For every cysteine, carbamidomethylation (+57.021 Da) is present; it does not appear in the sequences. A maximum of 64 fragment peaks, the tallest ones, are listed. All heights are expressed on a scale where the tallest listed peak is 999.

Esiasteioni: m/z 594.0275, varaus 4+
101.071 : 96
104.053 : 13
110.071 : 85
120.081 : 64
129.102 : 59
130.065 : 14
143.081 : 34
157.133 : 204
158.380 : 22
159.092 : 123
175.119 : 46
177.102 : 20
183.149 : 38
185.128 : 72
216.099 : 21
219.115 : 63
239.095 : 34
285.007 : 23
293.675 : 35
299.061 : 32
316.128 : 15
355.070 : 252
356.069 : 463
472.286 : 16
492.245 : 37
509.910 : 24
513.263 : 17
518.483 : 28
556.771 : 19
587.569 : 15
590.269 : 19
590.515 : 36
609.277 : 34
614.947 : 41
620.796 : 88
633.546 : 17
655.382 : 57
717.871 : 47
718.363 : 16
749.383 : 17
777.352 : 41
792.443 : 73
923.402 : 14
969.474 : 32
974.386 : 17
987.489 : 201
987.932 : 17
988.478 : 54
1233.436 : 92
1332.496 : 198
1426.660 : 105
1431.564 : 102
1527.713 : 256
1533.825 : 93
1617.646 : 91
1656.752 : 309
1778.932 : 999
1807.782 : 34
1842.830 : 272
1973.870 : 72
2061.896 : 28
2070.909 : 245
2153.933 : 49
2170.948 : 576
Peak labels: 101.071 immonium Q; 104.053 immonium M; 110.071 immonium H; 157.133 a2; 159.092 immonium W; 175.119 y1; 185.128 b2; 293.675 y5^2+; 492.245 y8^2+; 509.910 y12^3+; 556.771 y9^2+; 614.947 y14^3+; 620.796 y10^2+; 1426.660 y11; 1527.713 y12; 1656.752 y13; 1842.830 y14; 1973.870 y15; 2170.948 y17-18
Putative peptide: ALQSMWETWQEMHEPGTRR - 99%
Theoretical neutral mass: 2372.0790 Da; Explained intensity: 39%; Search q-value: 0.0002; Species: Escherichia coli; Measured neutral mass: 2372.081 Da

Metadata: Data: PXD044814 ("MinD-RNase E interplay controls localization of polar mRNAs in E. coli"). The material is from Escherichia coli. Recorded for this sample: strain: chi1488 (minicell-producing); material: minicells (cell poles); extract: anti-GFP pull-down of MS2-GFP-bound RNA, on-bead tryptic digest. Proteins were digested with trypsin. Run on Q Exactive Plus. These are deconvoluted peaks, so an ion of higher charge, the precursor included, can appear at its 1+ m/z.